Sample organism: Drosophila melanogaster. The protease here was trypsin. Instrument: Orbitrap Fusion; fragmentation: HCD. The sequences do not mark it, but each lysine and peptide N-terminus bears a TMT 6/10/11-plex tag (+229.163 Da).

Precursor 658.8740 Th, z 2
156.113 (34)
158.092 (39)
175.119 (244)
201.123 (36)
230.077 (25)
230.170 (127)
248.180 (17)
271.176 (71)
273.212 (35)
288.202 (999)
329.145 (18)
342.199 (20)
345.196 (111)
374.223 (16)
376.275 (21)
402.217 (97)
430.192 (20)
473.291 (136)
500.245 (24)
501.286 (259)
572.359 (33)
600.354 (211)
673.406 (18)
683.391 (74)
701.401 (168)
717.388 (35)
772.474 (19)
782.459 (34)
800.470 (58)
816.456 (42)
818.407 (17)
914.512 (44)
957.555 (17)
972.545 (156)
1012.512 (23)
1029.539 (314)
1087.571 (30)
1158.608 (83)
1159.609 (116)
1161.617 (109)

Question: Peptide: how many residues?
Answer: Residue count: 10.

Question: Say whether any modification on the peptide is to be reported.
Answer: Negative.

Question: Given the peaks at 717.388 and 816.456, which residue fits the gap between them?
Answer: A difference of 99.068 is observed; it matches valine (V), residue mass 99.068.

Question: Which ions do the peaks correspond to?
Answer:
| m/z | ion |
|---|---|
| 158.092 | y1-NH3 |
| 175.119 | y1 |
| 201.123 | internal VT |
| 230.077 | internal ND |
| 230.170 | tag ion |
| 271.176 | y2-NH3 |
| 288.202 | y2 |
| 329.145 | internal VND |
| 345.196 | b1 |
| 374.223 | a2 |
| 402.217 | b2 |
| 430.192 | internal TVND |
| 473.291 | a3 |
| 500.245 | y4-NH3 |
| 501.286 | b3 |
| 572.359 | a4 |
| 600.354 | b4 |
| 673.406 | a5 |
| 683.391 | b5-H2O |
| 701.401 | b5 |
| 717.388 | y6 |
| 772.474 | a6 |
| 782.459 | b6-H2O |
| 800.470 | b6 |
| 816.456 | y7 |
| 914.512 | b7 |
| 972.545 | y9 |
| 1012.512 | b8-NH3 |
| 1029.539 | b8 |

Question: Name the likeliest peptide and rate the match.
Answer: DGVVTVNDIR, probability 0.99

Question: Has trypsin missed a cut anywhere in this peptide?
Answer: None were missed.